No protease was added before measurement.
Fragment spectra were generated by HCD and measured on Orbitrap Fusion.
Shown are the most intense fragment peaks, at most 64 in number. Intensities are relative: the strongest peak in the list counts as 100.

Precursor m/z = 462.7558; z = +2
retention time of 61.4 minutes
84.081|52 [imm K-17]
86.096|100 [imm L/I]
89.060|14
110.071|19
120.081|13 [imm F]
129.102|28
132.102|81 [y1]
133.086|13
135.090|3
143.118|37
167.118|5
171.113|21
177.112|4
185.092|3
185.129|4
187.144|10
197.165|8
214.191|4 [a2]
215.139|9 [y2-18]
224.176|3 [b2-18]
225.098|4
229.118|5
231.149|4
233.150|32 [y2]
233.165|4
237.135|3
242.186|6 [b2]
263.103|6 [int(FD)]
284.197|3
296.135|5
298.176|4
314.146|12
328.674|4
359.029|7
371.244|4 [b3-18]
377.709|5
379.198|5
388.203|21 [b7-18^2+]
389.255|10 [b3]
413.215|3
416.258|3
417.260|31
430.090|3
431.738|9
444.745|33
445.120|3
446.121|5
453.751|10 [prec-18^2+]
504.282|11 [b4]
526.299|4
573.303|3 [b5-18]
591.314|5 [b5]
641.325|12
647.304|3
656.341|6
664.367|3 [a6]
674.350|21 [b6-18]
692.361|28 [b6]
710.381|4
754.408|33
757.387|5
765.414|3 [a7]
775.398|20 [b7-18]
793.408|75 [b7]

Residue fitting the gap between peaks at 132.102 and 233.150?
Between the peaks lies a gap of 101.048, matching threonine (T), for which the residue mass is 101.048.

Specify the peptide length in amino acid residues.
Peptide length = 8 residues.

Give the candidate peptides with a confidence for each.
KLFDSTTL (confidence 99%)

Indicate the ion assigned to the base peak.
m/z 86.096, ion imm L/I, the immonium ion of leucine or isoleucine.

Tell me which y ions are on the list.
y1 and y2.

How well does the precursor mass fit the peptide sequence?
A theoretical m/z of 462.7555 puts the error at +0.7 ppm.